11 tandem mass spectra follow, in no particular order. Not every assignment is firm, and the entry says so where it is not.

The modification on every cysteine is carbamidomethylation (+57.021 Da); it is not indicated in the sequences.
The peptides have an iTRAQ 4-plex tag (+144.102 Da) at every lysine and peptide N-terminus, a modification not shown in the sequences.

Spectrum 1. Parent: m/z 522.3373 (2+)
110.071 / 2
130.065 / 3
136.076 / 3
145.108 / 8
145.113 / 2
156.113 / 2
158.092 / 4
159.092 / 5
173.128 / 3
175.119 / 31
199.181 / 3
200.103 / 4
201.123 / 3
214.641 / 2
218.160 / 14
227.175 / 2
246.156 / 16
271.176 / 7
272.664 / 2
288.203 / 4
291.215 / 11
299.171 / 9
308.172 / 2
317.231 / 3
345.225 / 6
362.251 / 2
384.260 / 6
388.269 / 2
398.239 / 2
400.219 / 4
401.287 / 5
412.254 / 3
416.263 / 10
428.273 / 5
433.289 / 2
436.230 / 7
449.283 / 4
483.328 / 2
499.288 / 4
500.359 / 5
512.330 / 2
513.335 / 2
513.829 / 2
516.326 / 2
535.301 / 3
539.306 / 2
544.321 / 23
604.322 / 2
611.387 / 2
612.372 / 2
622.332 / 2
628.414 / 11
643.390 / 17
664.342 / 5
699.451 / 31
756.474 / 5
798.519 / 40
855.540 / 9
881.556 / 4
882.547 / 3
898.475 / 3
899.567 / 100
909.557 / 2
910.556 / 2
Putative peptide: TVAQVLIR
Conf.: 0.99
Modifications: only the fixed ones; Cleavages seen: 7 of 7; Residues the ladder does not order: none
Peaks accounted for: cleaved tag (145.108), y1-NH3 (158.092), y1 (175.119), internal LI-CO (199.181), internal AQ (200.103), a1 (218.160), internal LI (227.175), b1 (246.156), y2-NH3 (271.176), y2 (288.203), internal VAQ (299.171), a2 (317.231), b2 (345.225), y3-NH3 (384.260), a3 (388.269), internal VAQV (398.239), y3 (401.287), internal AQVL (412.254), b3 (416.263), y4-NH3 (483.328), y4 (500.359), prec-H2O²⁺ (513.335), prec-NH3²⁺ (513.829), a4 (516.326), b4 (544.321), y5-NH3 (611.387), y5 (628.414), b5 (643.390), y6 (699.451), b6 (756.474), y7 (798.519)

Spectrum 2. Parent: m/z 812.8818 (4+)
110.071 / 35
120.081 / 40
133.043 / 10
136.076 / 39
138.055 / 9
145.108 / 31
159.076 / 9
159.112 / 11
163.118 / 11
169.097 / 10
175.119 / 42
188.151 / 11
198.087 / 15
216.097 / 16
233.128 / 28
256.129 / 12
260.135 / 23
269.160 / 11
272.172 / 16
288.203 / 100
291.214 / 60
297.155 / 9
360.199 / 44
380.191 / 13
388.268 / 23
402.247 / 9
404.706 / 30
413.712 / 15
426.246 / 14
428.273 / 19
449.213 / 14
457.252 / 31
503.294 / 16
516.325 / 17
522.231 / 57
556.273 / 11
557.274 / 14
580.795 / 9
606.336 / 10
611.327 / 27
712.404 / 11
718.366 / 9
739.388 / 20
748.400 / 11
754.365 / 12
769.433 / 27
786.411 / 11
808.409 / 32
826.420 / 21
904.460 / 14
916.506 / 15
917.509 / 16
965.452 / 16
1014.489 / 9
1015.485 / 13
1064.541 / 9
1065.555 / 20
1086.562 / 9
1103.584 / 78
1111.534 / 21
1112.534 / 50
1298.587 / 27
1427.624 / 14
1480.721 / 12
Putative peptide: TNPPGQSVSANTVAESHEGEFGCTLMDLR
Conf.: 0.90
Modifications: only the fixed ones; Cleavages seen: 13 of 28; Residues the ladder does not order: T1-N2, P4-G5, V8-S16, G19-E20, G22-C23, T24-D27
Peaks accounted for: imm. H (110.071), imm. F (120.081), imm. C(cam) (133.043), cleaved tag (145.108), internal SA (159.076), y1 (175.119), internal QS-H2O (198.087), internal QS (216.097), y2 (288.203), b2 (360.199), internal PPGQ (380.191), b3 (457.252), y13³⁺ (522.231), internal PGQSVS (556.273), b5 (611.327), b6 (739.388), y6 (748.400), b7-H2O (808.409), b7 (826.420), y8 (965.452), b10-H2O (1065.555), y9 (1112.534), y11 (1298.587), y12 (1427.624)

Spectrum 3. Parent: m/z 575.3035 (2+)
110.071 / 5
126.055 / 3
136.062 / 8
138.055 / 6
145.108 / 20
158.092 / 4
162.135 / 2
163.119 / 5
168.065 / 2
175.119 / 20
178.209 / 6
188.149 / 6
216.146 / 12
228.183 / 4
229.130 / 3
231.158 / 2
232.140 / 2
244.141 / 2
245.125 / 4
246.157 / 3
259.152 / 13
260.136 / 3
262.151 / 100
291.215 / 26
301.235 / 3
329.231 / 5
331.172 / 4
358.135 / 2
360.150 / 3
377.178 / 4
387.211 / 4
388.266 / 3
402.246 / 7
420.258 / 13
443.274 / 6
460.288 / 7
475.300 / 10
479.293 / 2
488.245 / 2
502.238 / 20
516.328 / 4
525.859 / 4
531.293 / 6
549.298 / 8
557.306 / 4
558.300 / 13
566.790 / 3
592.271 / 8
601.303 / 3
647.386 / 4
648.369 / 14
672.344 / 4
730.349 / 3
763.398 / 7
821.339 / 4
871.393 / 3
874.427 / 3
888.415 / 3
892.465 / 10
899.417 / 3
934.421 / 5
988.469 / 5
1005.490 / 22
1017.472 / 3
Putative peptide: NQDVEEK
Conf.: 0.99
Modifications: only the fixed ones; Cleavages seen: 6 of 6; Residues the ladder does not order: none
Peaks accounted for: cleaved tag (145.108), a1 (231.158), b1 (259.152), y1 (291.215), b2 (387.211), y2-H2O (402.246), y2 (420.258), b3 (502.238), y3-H2O (531.293), y3 (549.298), prec-NH3²⁺ (566.790), b4 (601.303), y4 (648.369), b5 (730.349), y5 (763.398), y6-NH3 (874.427)

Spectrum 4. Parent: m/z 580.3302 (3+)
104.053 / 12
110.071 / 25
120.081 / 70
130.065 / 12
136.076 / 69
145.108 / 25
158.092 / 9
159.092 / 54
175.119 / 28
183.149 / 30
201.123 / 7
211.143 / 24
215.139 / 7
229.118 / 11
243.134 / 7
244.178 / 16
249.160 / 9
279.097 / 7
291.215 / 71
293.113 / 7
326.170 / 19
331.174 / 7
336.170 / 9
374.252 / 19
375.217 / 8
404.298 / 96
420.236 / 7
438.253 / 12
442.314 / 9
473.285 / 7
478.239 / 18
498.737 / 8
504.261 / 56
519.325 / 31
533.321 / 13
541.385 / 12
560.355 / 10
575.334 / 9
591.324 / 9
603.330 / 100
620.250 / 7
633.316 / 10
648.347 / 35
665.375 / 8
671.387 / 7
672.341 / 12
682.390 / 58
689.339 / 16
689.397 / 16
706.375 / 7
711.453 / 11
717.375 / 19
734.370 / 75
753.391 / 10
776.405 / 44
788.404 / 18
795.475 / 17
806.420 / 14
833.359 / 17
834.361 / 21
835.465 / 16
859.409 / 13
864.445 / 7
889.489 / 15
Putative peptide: VMEVMPLIYDLK
Conf.: 0.99
Modifications: only the fixed ones; Cleavages seen: 10 of 11; Residues the ladder does not order: P6-L7
Peaks accounted for: imm. M (104.053), imm. Y (136.076), cleaved tag (145.108), internal PL-CO (183.149), internal EV-CO (201.123), internal PL (211.143), internal EV (229.118), b1 (244.178), internal YD (279.097), y1 (291.215), b2 (375.217), y2 (404.298), b3 (504.261), y3 (519.325), a4 (575.334), b4 (603.330), y4 (682.390), a5 (706.375), b5 (734.370), y5 (795.475)

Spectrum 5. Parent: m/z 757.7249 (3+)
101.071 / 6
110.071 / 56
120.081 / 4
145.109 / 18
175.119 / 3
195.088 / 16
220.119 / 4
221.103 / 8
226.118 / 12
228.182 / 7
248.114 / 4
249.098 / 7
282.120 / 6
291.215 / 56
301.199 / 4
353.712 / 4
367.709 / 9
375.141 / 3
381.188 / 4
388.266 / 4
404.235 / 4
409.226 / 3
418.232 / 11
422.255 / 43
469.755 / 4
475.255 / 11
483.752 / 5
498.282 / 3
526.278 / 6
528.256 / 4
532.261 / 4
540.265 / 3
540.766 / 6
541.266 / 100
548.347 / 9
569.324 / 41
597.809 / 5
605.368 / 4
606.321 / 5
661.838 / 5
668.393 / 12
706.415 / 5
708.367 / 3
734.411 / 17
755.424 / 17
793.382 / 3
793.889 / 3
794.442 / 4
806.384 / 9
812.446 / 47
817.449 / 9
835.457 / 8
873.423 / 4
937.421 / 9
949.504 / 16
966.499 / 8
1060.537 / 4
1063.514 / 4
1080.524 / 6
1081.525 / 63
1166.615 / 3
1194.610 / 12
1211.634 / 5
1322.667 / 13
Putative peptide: MKGETMDLQHGSVFMK
Conf.: 0.99
Modifications: only the fixed ones; Cleavages seen: 14 of 15; Residues the ladder does not order: M1-K2
Peaks accounted for: imm. Q (101.071), imm. H (110.071), imm. F (120.081), cleaved tag (145.109), internal HG (195.088), internal HGS (282.120), y1 (291.215), b4²⁺ (367.709), internal HGSV (381.188), b5-H2O²⁺ (409.226), b5²⁺ (418.232), y2 (422.255), y7²⁺ (475.255), b6²⁺ (483.752), b7-H2O²⁺ (532.261), b7²⁺ (541.266), b2 (548.347), y3 (569.324), b8²⁺ (597.809), b3 (605.368), b9²⁺ (661.838), y4 (668.393), a4 (706.415), b4 (734.411), y5 (755.424), b12-H2O²⁺ (793.382), b12-H2O²⁺ 13C (793.889), y6-H2O (794.442), y6 (812.446), b5-H2O (817.449), b5 (835.457), y7 (949.504), b6 (966.499), y8-NH3 (1060.537), b7-H2O (1063.514), b7 (1081.525), a8 (1166.615), b8 (1194.610), b9 (1322.667)

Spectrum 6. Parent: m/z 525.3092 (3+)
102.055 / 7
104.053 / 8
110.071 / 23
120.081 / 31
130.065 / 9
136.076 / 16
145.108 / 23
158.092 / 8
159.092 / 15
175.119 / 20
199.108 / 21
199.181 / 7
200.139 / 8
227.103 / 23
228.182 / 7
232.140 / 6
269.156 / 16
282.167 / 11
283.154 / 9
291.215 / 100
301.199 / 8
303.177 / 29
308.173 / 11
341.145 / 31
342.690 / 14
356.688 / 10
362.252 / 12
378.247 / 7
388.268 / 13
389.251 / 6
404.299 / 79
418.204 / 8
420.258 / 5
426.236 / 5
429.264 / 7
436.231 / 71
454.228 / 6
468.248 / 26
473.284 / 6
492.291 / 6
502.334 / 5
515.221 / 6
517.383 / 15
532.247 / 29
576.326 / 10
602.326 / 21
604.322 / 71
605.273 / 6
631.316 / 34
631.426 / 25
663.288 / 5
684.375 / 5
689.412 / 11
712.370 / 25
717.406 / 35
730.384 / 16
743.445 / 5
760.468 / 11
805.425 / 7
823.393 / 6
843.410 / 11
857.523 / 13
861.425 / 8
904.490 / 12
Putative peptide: YQPALPENILK
Conf.: 0.99
Modifications: only the fixed ones; Cleavages seen: 9 of 10; Residues the ladder does not order: P3-A4
Peaks accounted for: imm. E (102.055), imm. Y (136.076), cleaved tag (145.108), internal PE-CO (199.108), internal PE (227.103), y1 (291.215), b1 (308.173), internal PEN (341.145), y2 (404.299), y6-H2O²⁺ (420.258), y6²⁺ (429.264), b2 (436.231), internal LPEN (454.228), y3 (517.383), a4 (576.326), b4 (604.322), y4 (631.426), a5 (689.412), b5 (717.406), y5-NH3 (743.445), y5 (760.468), y6 (857.523)

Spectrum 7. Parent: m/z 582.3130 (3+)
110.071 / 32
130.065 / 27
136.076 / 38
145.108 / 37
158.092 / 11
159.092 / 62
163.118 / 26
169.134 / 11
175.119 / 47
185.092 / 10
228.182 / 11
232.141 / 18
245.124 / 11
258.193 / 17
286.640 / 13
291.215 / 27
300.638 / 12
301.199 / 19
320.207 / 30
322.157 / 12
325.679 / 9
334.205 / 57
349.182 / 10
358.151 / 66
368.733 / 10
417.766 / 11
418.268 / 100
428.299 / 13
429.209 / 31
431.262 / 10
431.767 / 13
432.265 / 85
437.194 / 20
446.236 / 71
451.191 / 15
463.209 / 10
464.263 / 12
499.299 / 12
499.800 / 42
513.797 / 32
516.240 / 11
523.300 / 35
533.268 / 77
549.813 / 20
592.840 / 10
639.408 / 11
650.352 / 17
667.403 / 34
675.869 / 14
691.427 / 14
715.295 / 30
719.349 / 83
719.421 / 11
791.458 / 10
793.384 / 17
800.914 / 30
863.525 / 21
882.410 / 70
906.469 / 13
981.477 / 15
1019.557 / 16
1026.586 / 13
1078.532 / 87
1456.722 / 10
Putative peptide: SYKPVYWSPSSR
Conf.: 0.99
Modifications: only the fixed ones; Cleavages seen: 10 of 11; Residues the ladder does not order: none
Peaks accounted for: imm. Y (136.076), cleaved tag (145.108), y1-NH3 (158.092), imm. W (159.092), y1 (175.119), internal SP (185.092), b1 (232.141), y2-NH3 (245.124), b3²⁺ (334.205), y3 (349.182), y4-NH3 (429.209), b5²⁺ (432.265), y4 (446.236), b6²⁺ (513.797), y5-NH3 (516.240), y5 (533.268), a3 (639.408), b8²⁺ (650.352), b3 (667.403), y10²⁺ (675.869), y6 (719.349), b5 (863.525), y7 (882.410), y8 (981.477), b6 (1026.586), y9 (1078.532)

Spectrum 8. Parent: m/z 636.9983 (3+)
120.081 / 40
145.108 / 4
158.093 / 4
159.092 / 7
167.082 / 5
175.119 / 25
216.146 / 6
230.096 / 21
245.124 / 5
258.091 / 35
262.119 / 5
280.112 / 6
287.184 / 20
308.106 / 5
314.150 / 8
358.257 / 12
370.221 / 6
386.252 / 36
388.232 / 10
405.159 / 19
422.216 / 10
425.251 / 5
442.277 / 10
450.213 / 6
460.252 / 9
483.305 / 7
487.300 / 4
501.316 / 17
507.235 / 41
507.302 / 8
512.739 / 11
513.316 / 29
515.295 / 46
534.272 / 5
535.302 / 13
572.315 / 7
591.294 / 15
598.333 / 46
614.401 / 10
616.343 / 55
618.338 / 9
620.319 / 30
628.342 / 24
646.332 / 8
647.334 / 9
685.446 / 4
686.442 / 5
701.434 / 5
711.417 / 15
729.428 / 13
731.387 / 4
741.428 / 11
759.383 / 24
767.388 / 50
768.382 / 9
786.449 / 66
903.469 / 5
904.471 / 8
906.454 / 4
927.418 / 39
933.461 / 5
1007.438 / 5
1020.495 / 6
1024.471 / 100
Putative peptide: AAVETLGVPCFLGGMSR
Conf.: 0.99
Modifications: only the fixed ones; Cleavages seen: 14 of 16; Residues the ladder does not order: G14-S16
Peaks accounted for: imm. F (120.081), cleaved tag (145.108), y1-NH3 (158.093), y1 (175.119), b1 (216.146), internal PC-CO (230.096), y2-NH3 (245.124), internal PC (258.091), internal CF-CO (280.112), b2 (287.184), internal CF (308.106), a3 (358.257), b3 (386.252), internal PCF (405.159), y4 (450.213), a4 (487.300), y5 (507.235), y9²⁺ (512.739), b4 (515.295), b5-H2O (598.333), b5 (616.343), y6 (620.319), a6 (701.434), b6-H2O (711.417), b6 (729.428), y7 (767.388), b7 (786.449), y8 (927.418), y9-NH3 (1007.438), y9 (1024.471)

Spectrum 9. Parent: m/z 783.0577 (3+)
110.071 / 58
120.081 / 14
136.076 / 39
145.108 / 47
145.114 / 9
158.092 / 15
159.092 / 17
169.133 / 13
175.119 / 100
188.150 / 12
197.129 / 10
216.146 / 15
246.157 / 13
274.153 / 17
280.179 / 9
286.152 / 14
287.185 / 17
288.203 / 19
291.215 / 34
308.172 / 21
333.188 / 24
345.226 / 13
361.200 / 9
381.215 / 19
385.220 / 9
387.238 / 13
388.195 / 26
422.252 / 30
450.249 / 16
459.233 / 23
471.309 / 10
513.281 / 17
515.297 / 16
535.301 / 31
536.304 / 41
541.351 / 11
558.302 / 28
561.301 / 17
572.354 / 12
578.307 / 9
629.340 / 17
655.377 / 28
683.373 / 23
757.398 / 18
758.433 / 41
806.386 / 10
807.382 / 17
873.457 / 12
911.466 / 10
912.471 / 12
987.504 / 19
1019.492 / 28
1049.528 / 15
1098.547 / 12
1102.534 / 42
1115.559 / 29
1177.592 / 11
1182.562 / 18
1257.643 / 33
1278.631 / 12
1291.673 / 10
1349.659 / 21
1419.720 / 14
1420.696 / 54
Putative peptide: GADAVAQISAHYGGVQEICTR
Conf.: 0.90
Modifications: only the fixed ones; Cleavages seen: 9 of 20; Residues the ladder does not order: G1-D3, I8-H11, G13-V15, Q16-T20
Peaks accounted for: imm. H (110.071), imm. Y (136.076), cleaved tag (145.108), y1-NH3 (158.092), y1 (175.119), b3 (388.195), b4 (459.233), b5 (558.302), b6 (629.340), b7 (757.398), y6 (806.386), y9 (1019.492), y10 (1182.562)

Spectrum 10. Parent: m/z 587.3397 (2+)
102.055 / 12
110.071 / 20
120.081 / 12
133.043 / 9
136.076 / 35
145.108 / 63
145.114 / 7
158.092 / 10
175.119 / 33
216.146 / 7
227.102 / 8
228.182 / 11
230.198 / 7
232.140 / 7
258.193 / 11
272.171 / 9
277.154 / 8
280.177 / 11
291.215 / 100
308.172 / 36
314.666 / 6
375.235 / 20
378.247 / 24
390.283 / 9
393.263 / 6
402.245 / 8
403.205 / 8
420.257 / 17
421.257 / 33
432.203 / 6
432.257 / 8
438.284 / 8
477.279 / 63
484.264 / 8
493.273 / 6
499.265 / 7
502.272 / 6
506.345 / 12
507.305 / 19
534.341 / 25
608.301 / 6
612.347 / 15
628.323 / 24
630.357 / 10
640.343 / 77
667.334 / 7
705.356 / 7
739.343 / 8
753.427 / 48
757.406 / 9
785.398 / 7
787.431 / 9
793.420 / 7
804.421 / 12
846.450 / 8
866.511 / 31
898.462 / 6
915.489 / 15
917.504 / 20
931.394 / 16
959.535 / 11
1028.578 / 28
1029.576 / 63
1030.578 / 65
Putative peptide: YLLYGEK
Conf.: 0.99
Modifications: only the fixed ones; Cleavages seen: 6 of 6; Residues the ladder does not order: none
Peaks accounted for: imm. E (102.055), imm. Y (136.076), cleaved tag (145.108), internal LY (277.154), a1 (280.177), y1 (291.215), b1 (308.172), a2 (393.263), y2-H2O (402.245), y2 (420.257), b2 (421.257), y3 (477.279), a3 (506.345), b3 (534.341), y4 (640.343), y5 (753.427), y6 (866.511)

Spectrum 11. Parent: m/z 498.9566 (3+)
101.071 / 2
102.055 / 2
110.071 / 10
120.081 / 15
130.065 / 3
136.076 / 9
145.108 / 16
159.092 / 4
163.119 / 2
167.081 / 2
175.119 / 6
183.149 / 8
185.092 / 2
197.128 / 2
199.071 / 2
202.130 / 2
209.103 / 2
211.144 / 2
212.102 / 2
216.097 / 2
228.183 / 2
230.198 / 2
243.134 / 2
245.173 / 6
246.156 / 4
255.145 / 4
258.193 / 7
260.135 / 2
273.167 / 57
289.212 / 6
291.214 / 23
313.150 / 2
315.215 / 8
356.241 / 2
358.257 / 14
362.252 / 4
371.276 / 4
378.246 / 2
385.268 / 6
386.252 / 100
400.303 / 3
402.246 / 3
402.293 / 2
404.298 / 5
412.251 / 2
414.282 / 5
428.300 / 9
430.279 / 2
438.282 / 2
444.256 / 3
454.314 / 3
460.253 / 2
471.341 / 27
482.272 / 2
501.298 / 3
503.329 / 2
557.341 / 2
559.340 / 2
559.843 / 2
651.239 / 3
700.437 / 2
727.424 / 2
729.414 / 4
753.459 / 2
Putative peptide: TWLLSMIQSK
Conf.: 0.50
Lower-ranked matches: DSLKAEAEAK via the M+1 peak [0.15]
The evidence is split between these peptides.
Peaks accounted for, assuming the first: imm. Q (101.071), cleaved tag (145.108), imm. W (159.092), b1 (246.156), y1 (291.214), y2 (378.246), b5-H2O (727.424)

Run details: Taxon: Mus musculus. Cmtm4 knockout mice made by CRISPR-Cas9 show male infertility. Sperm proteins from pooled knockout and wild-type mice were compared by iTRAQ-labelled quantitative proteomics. The sample: material: sperm; itraq mix: Cmtm4 knockout and wild type. Digest: trypsin. Run on Q Exactive.